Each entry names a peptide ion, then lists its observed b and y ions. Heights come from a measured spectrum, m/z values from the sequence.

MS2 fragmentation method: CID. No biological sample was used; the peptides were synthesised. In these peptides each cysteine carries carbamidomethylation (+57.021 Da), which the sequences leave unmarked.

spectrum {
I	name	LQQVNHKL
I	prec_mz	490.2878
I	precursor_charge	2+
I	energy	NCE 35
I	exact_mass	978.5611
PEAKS
• 242.15,698 b2
• 260.20,163 y2
• 360.69,140 b6++
• 370.21,279 b3
• 397.26,140 y3
• 424.74,512 b7++
• 433.75,837 y7++
• 469.28,163 b4
• 511.30,256 y4
• 583.32,70 b5
• 610.37,326 y5
• 720.38,372 b6
• 738.43,1000 y6
}

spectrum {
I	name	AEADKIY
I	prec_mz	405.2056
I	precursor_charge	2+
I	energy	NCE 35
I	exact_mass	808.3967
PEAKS
• 182.08,140 y1
• 201.09,430 b2
• 272.12,40 b3
• 295.17,10 y2
• 314.67,10 b6++
• 369.69,30 y6++
• 387.15,60 b4
• 423.26,20 y3
• 515.25,40 b5
• 538.29,100 y4
• 609.32,1000 y5
• 628.33,240 b6
• 738.37,10 y6
}

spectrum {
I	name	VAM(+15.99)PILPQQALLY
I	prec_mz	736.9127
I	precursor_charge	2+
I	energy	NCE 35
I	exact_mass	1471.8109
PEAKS
• 295.17,45 y2
• 318.15,45 b3
• 408.25,22 y3
• 479.29,11 y4
• 528.29,292 b5
• 607.34,34 y5
• 641.37,966 b6
• 832.46,1000 y7
• 866.48,22 b8
• 945.54,405 y8
• 994.54,22 b9
• 1065.58,34 b10
• 1155.68,101 y10
• 1178.66,169 b11
}

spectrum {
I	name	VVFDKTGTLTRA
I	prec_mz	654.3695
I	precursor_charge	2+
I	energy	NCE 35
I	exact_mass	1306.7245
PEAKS
• 199.14,40 b2
• 246.16,10 y2
• 346.21,30 b3
• 347.20,50 y3
• 424.25,160 y8++
• 460.29,60 y4
• 461.24,120 b4
• 481.27,50 b9++
• 555.30,1000 y10++
• 561.34,70 y5
• 589.33,80 b5
• 604.84,190 y11++
• 609.85,160 b11++
• 618.36,490 y6
• 690.38,130 b6
• 719.40,700 y7
• 747.40,20 b7
• 847.50,280 y8
• 848.45,120 b8
• 961.54,20 b9
• 962.53,180 y9
• 1062.58,10 b10
• 1109.59,250 y10
}

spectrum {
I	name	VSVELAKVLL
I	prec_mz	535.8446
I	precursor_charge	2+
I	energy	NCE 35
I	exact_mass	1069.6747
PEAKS
• 187.11,40 b2
• 245.19,270 y2
• 286.18,20 b3
• 344.25,50 y3
• 364.22,30 b7++
• 413.76,180 b8++
• 415.22,150 b4
• 442.79,220 y8++
• 470.30,1000 b9++
• 472.35,210 y4
• 486.31,30 y9++
• 528.30,170 b5
• 543.39,260 y5
• 599.34,310 b6
• 656.47,230 y6
• 727.43,150 b7
• 785.51,230 y7
• 826.50,820 b8
• 884.58,140 y8
• 939.59,700 b9
• 971.61,30 y9
}

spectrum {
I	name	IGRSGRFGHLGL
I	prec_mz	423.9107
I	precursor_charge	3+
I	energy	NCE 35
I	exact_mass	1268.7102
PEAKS
• 171.11,20 b2
• 189.12,30 y2
• 302.21,30 y3
• 314.19,80 b6++
• 400.23,10 y7++
• 414.25,10 b4
• 416.23,20 b8++
• 471.27,50 b5
• 484.76,1000 b9++
• 541.30,170 b10++
• 569.82,90 b11++
• 578.82,40 y11++
}

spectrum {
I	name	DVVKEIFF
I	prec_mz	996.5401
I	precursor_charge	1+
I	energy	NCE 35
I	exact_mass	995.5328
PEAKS
• 314.17,50 b3
• 442.27,60 b4
• 555.28,10 y4
• 571.31,420 b5
• 683.38,210 y5
• 684.39,1000 b6
• 782.44,90 y6
• 831.46,830 b7
• 881.51,60 y7
}

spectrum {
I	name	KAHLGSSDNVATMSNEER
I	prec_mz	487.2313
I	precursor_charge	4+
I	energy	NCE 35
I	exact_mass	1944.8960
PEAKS
• 254.16,48 b5++
• 304.16,190 y2
• 317.64,95 y5++
• 337.20,190 b3
• 341.19,48 b7++
• 360.85,667 b11+++
• 383.16,143 y6++
• 394.54,333 b12+++
• 433.20,524 y3
• 450.28,48 b4
• 455.72,571 b9++
• 467.23,476 b14+++
• 469.21,238 y8++
• 505.26,1000 b10++
• 540.78,714 b11++
• 547.25,238 y4
• 548.25,143 b16+++
• 582.93,476 y16+++
• 591.30,428 b12++
• 634.28,619 y5
• 656.82,190 b13++
• 748.82,48 y14++
• 765.32,190 y6
• 866.37,286 y7
}

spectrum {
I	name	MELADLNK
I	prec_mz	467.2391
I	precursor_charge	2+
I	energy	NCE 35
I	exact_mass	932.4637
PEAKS
• 261.16,440 y2
• 337.20,10 y6++
• 374.24,190 y3
• 445.21,50 b4
• 489.27,90 y4
• 560.30,330 y5
• 673.39,1000 y6
• 787.37,10 b7
• 802.43,190 y7
}

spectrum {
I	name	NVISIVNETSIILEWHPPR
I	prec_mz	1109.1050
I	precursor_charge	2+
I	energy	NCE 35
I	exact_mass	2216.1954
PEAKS
• 327.20,70 b3
• 369.22,890 y3
• 414.23,90 b4
• 506.28,430 y4
• 527.32,70 b5
• 580.83,20 y9++
• 624.35,40 y10++
• 626.39,140 b6
• 674.87,50 y11++
• 692.36,750 y5
• 739.39,90 y12++
• 740.43,120 b7
• 796.41,130 y13++
• 821.41,580 y6
• 845.95,130 y14++
• 869.47,210 b8
• 902.49,170 y15++
• 925.00,60 b16++
• 934.49,810 y7
• 946.01,230 y16++
• 970.52,160 b9
• 973.52,90 b17++
• 1002.55,560 y17++
• 1022.05,130 b18++
• 1047.57,1000 y8
• 1052.08,60 y18++
• 1057.55,150 b10
• 1160.66,280 y9
• 1170.64,130 b11
• 1247.69,500 y10
• 1283.72,210 b12
• 1348.74,600 y11
• 1396.80,70 b13
• 1477.78,290 y12
• 1525.85,100 b14
• 1591.82,680 y13
• 1690.89,520 y14
• 1711.93,70 b15
• 1803.98,80 y15
• 1848.99,890 b16
• 1891.01,160 y16
• 1946.04,20 b17
}

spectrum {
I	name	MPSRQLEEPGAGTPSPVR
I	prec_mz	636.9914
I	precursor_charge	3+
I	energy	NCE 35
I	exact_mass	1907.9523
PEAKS
• 229.10,11 b2
• 278.17,56 y5++
• 300.65,11 b5++
• 328.69,33 y6++
• 357.19,33 b6++
• 371.24,67 y3
• 392.72,22 y8++
• 421.23,56 y9++
• 421.71,67 b7++
• 458.27,33 y4
• 469.76,700 y10++
• 472.23,78 b4
• 486.23,244 b8++
• 534.28,133 y11++
• 555.32,700 y5
• 563.27,156 b10++
• 598.79,411 b11++
• 600.29,189 b5
• 627.30,1000 b12++
• 655.34,78 y13++
• 656.37,89 y6
• 677.82,667 b13++
• 713.39,378 y7
• 719.37,44 y14++
• 726.35,33 b14++
• 769.87,67 b15++
• 784.43,78 y8
• 797.42,44 y15++
• 818.39,100 b16++
• 840.94,122 y16++
• 841.45,122 y9
• 842.42,200 b7
• 867.93,56 b17++
• 889.46,122 y17++
• 938.51,144 y10
• 971.46,500 b8
• 1067.55,22 y11
• 1068.51,22 b9
• 1125.54,33 b10
• 1196.59,22 y12
• 1253.59,11 b12
• 1354.64,22 b13
}

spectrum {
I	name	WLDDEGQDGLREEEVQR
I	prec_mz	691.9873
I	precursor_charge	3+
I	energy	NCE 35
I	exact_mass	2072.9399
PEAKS
• 300.17,50 b2
• 402.25,10 y3
• 415.20,20 b3
• 473.24,40 y7++
• 530.22,30 b4
• 531.29,30 y4
• 558.29,130 y9++
• 615.81,50 y10++
• 643.29,30 b11++
• 659.27,20 b5
• 660.33,30 y5
• 679.84,60 y11++
• 708.35,300 y12++
• 772.87,150 y13++
• 789.37,20 y6
• 830.38,190 y14++
• 887.90,1000 y15++
• 944.44,130 y16++
• 945.47,40 y7
• 959.37,50 b8
• 1058.56,20 y8
}

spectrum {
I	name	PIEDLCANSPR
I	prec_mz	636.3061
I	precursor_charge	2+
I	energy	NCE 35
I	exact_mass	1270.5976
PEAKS
• 211.14,140 b2
• 272.17,150 y2
• 340.19,160 b3
• 359.20,210 y3
• 409.20,50 y7++
• 455.21,340 b4
• 473.25,210 y4
• 531.24,10 y9++
• 544.28,360 y5
• 568.30,190 b5
• 587.78,40 y10++
• 704.31,660 y6
• 728.33,120 b6
• 799.37,90 b7
• 817.40,370 y7
• 913.41,100 b8
• 932.43,430 y8
• 1000.44,80 b9
• 1061.47,1000 y9
• 1097.49,10 b10
• 1174.55,80 y10
}